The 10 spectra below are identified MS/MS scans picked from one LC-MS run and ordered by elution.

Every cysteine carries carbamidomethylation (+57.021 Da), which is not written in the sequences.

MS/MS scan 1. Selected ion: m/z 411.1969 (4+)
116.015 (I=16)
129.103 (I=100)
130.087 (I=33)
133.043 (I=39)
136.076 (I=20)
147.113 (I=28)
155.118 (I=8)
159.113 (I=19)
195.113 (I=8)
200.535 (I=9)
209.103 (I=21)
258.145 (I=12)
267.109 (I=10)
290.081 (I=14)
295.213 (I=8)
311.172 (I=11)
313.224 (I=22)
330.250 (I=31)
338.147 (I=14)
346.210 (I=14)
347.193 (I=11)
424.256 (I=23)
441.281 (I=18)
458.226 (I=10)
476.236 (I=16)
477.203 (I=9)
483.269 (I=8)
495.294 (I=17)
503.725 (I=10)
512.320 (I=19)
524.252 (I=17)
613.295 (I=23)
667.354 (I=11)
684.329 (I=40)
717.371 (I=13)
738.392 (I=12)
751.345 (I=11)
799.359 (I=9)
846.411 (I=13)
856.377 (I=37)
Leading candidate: KALQACNGDAHEAEK (0.99)
Modified residues: only the fixed ones
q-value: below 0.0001
Source protein: Elongation factor Ts (tsf, A0A0B7GS02)
Residues: 24-38
Residues whose order the peaks leave open: K1-L3, C6-N7, A13-E14
Peak identities: y1-H2O 129.10, y1-NH3 130.09, imm C(cam) 133.04, y1 147.11, internal AH 209.10, y2-H2O 258.15, internal HE 267.11, b3-H2O 295.21, b3 313.22, internal AHE 338.15, y3 347.19, b4-NH3 424.26, b4 441.28, y4-H2O 458.23, y4 476.24, y9-NH3++ 477.20, b5-NH3 495.29, b5 512.32, y5 613.30, y6 684.33, y7 799.36, y8 856.38
Likely interfering peptide: KVCEYAHAQK [z=3] - y3 346.21, y4 483.27, y6 717.37, b6 751.35, y7 846.41

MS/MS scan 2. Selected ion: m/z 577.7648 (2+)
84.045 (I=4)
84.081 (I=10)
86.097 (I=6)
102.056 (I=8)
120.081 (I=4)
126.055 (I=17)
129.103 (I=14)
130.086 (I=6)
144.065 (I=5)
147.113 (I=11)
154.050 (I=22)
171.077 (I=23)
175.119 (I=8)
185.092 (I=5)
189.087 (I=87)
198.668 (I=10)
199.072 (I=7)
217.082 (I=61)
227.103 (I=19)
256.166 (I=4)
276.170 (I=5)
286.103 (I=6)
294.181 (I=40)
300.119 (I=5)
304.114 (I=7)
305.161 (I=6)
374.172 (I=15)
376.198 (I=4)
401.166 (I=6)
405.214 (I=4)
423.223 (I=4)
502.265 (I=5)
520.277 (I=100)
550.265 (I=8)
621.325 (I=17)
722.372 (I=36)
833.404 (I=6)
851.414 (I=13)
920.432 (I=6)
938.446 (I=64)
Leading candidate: SESETTPEFK (0.99)
Modified residues: none
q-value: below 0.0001
Source protein: DNA-directed RNA polymerase subunit beta (rpoB, A0A0B7GX19)
Residues: 855-864
Residues whose order the peaks leave open: S1-E2
Peak identities: imm E-H2O 84.05, imm K-NH3 84.08, imm E 102.06, imm F 120.08, y1-H2O 129.10, y1-NH3 130.09, y1 147.11, a2 189.09, b2-H2O 199.07, b2 217.08, internal PE 227.10, y2-H2O 276.17, b3-H2O 286.10, y2 294.18, b3 304.11, internal PEF 374.17, y3-H2O 405.21, y3 423.22, y4-H2O 502.27, y4 520.28, y5 621.33, y6 722.37, y7-H2O 833.40, y7 851.41, y8-H2O 920.43, y8 938.45

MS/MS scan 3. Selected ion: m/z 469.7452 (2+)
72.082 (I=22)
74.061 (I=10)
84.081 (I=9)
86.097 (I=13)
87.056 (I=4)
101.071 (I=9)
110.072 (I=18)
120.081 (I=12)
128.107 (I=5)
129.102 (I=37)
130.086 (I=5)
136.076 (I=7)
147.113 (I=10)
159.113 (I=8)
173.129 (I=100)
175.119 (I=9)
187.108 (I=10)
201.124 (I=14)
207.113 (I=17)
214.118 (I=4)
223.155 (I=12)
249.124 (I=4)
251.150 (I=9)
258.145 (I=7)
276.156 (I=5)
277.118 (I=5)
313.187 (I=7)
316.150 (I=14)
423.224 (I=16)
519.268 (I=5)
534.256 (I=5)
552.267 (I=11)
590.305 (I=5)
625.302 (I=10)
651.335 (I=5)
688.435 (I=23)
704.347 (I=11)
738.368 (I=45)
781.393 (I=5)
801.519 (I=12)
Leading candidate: TVSVEFEK (0.99)
Modified residues: none
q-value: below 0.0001
Source protein: Uncharacterized protein (TPHV1_30160, A0A0B7GZ68)
Residues: 721-728
Residues whose order the peaks leave open: T1-V2
Peak identities: imm V 72.08, a1 74.06, imm K-NH3 84.08, imm F 120.08, y1-H2O 129.10, y1-NH3 130.09, y1 147.11, internal VS-CO 159.11, a2 173.13, internal VS 187.11, b2 201.12, internal EF-CO 249.12, y2-H2O 258.15, y2 276.16, internal EF 277.12, internal SVE 316.15, y3 423.22, y4-H2O 534.26, y4 552.27, y5 651.34, y6 738.37

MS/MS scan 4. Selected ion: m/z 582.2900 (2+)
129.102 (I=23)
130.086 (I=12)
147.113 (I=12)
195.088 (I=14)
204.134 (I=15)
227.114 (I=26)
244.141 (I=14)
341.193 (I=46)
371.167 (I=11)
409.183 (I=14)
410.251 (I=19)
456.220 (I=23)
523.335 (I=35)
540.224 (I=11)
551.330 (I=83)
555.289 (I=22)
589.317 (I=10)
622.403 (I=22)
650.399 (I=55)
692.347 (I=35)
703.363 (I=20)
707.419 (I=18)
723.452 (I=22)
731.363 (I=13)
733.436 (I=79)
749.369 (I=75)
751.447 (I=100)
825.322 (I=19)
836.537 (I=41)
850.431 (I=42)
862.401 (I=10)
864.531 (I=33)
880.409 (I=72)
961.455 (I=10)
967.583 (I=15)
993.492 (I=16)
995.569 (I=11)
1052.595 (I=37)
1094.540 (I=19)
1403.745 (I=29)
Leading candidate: GGAQFNAEELK (0.90)
Modified residues: none
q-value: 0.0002
Source protein: Nitrous oxide-stimulated promoter family protein (FUT82_15150, A0A0B7GUH6)
Residues: 27-37
Residues whose order the peaks leave open: G1-Q4, A7-L10
Peak identities: y1-H2O 129.10, y1-NH3 130.09, y1 147.11, y5 589.32, y6 703.36, y7 850.43, y8-NH3 961.46
Likely interfering peptide: SRPPIVTIMGHVDHGK [z=3] - y2 204.13, b2 244.14, b3 341.19, y4 456.22, b5 551.33, y5 555.29, b6 650.40, y6 692.35, y7 749.37, b7 751.45, b8 864.53, y8 880.41, y9 993.49, b9 995.57, b10 1052.60, y10 1094.54, b13 1403.75

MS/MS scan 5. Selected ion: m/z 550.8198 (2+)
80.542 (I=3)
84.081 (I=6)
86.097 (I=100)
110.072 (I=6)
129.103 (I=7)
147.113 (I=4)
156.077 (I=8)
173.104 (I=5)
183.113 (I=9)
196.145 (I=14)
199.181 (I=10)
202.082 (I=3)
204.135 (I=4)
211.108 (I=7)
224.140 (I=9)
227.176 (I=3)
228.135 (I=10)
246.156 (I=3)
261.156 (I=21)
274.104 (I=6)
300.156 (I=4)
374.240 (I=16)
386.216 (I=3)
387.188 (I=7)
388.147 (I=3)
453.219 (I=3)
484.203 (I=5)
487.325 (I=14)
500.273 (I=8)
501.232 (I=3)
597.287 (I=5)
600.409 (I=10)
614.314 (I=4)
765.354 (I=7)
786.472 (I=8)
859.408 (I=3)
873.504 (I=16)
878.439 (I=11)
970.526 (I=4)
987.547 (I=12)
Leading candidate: INSGEILIGGK (0.99)
Modified residues: none
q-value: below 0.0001
Source protein: ABC transporter ATP-binding protein (HMPREF9195_01835, A0AA87NKT4)
Residues: 387-397
Residues whose order the peaks leave open: G4-E5
Peak identities: imm K-NH3 84.08, imm L/I 86.10, y1-H2O 129.10, y1 147.11, internal IL-CO 199.18, internal NS 202.08, y2 204.14, b2-NH3 211.11, internal IL 227.18, b2 228.14, y3 261.16, internal SGE 274.10, internal GEI 300.16, y4 374.24, internal SGEI 387.19, internal NSGE 388.15, b5-NH3 484.20, y5 487.33, b5 501.23, b6-NH3 597.29, y6 600.41, b6 614.31, y8 786.47, y9 873.50, y10-NH3 970.53, y10 987.55

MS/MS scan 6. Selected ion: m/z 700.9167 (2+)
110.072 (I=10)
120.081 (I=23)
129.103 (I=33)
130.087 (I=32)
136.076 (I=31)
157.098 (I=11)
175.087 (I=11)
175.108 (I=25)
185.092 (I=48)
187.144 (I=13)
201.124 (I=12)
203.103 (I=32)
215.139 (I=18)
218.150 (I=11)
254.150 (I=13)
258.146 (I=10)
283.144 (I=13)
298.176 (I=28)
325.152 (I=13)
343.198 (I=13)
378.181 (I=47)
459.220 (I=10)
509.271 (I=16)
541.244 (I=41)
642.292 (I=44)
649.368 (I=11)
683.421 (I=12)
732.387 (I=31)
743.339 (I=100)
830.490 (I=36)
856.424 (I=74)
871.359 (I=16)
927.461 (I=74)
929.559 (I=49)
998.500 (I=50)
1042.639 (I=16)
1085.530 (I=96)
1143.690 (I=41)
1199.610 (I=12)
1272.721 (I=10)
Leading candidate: KETIVFIQGIPR (0.99)
Modified residues: none
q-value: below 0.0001
Source protein: PilZ domain-containing protein (FUT82_13145, A0A0B7GVR4)
Residues: 167-178
Residues whose order the peaks leave open: K1-E2, I7-R12
Peak identities: imm F 120.08, b2 258.15, y6 683.42, y7 830.49, y8 929.56, y9 1042.64, y10 1143.69
Likely interfering peptide: TTLSAAITTYCAK [z=2] - b2 203.10, y2 218.15, y3 378.18, y4 541.24, y5 642.29, y6 743.34, y7 856.42, y8 927.46, y9 998.50, y10 1085.53

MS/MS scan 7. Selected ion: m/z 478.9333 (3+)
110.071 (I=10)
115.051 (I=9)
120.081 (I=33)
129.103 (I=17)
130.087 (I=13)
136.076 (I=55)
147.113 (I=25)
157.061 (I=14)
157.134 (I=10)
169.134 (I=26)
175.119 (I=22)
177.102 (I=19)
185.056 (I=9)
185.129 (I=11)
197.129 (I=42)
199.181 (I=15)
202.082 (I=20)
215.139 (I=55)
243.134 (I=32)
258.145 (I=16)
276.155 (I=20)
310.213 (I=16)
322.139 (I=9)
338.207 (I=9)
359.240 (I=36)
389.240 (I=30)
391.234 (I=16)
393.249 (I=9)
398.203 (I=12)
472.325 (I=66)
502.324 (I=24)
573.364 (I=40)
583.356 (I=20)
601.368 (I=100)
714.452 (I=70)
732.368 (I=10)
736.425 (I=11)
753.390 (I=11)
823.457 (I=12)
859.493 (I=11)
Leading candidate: SNPVLTSYAIIEK (0.99)
Modified residues: none
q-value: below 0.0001
Source protein: Aminopeptidase P family protein (FUT82_13130, A0A0B7GR24)
Residues: 208-220
Residues whose order the peaks leave open: S1-N2, P3-V4, L5-T6
Peak identities: y1-H2O 129.10, y1-NH3 130.09, imm Y 136.08, y1 147.11, b2-NH3 185.06, b2 202.08, y2-H2O 258.15, y2 276.16, internal PVL 310.21, internal SYA 322.14, y3 389.24, b4 398.20, y4 502.32, y5 573.36, y6 736.43, y7 823.46
Likely interfering peptide: ELIEIAIR [z=2] - y1 175.12, b2 243.13, y3 359.24, y4 472.33, y5 601.37, y6 714.45

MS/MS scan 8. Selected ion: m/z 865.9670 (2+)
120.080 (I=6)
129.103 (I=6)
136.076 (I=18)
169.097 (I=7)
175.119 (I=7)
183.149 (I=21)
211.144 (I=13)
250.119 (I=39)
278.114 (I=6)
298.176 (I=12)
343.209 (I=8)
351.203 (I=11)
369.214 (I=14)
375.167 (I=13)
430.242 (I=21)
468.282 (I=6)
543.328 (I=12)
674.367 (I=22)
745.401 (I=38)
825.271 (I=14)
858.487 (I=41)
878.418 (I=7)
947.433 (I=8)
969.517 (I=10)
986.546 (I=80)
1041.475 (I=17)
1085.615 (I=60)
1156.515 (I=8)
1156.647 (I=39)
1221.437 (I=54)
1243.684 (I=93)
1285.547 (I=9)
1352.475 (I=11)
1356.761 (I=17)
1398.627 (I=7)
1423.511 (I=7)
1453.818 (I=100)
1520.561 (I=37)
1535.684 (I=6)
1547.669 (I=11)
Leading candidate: NYPLSAVQLAMISPAR (0.99)
Modified residues: none
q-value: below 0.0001
Residues whose order the peaks leave open: N1-Y2, V7-Q8, L9-A10, P14-A15
Peak identities: imm Y 136.08, internal PA 169.10, y1 175.12, internal PL-CO 183.15, internal PL 211.14, a2 250.12, b2 278.11, internal PLS 298.18, y3 343.21, internal PLSA 369.21, b3 375.17, y4 430.24, internal PLSAV 468.28, y5 543.33, y6 674.37, y8 858.49, y10 1085.62, y11 1156.65, y12 1243.68, y13 1356.76, y14 1453.82

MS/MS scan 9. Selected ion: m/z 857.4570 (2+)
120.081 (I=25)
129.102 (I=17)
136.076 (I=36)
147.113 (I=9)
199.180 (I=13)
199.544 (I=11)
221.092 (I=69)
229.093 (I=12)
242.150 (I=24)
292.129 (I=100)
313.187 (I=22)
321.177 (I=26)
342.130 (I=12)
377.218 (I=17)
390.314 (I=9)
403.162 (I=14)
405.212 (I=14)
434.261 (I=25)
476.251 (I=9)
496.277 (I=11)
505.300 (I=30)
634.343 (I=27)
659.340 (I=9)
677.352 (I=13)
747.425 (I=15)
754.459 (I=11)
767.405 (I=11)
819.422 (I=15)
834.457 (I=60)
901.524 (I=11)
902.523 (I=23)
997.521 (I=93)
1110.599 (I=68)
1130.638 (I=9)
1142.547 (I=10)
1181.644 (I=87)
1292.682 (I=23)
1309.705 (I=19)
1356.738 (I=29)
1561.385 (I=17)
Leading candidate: YGALQALYSIEALSSK (0.99)
Modified residues: none
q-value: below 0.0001
Residues whose order the peaks leave open: Y1-G2
Peak identities: y1-H2O 129.10, imm Y 136.08, y1 147.11, b2 221.09, internal LQ 242.15, b3 292.13, internal ALQ 313.19, y3 321.18, a4 377.22, b4 405.21, y4 434.26, internal QALY 476.25, y5 505.30, y6 634.34, y7 747.43, y15-NH3++ 767.41, y8 834.46, y9 997.52, y10 1110.60, y11 1181.64, y12-NH3 1292.68, y12 1309.71

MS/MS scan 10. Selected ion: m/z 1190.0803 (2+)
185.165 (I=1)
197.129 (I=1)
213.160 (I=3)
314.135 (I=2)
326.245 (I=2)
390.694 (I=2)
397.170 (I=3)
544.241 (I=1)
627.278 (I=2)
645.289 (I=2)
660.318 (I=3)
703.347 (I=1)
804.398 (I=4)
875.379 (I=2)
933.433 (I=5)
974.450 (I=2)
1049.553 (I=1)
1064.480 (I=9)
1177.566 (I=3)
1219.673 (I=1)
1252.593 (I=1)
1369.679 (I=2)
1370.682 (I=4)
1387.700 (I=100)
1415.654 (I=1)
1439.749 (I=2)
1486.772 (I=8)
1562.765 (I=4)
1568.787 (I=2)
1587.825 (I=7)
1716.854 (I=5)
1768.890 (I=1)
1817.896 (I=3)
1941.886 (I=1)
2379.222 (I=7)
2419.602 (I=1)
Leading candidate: ELGDFTETVPLLMETANASQGR (0.90)
Modified residues: none
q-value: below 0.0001
Residues whose order the peaks leave open: E1-F5, P10-L11, A16-R22
Peak identities: internal VP 197.13, b4-H2O 397.17, b5-H2O 544.24, b6-H2O 645.29, y7 703.35, y8 804.40, b8-H2O 875.38, y9 933.43, b9-H2O 974.45, y10 1064.48, y11 1177.57, y13-H2O 1369.68, y13-NH3 1370.68, y13 1387.70, y14 1486.77, y15 1587.83, y16 1716.85, y17 1817.90

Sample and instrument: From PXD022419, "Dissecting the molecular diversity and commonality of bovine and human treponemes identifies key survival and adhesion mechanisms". Sample details: organism: Treponema phagedenis; material: cell pellet. Digestion of the proteins employed trypsin. Instrument for these spectra: Q Exactive.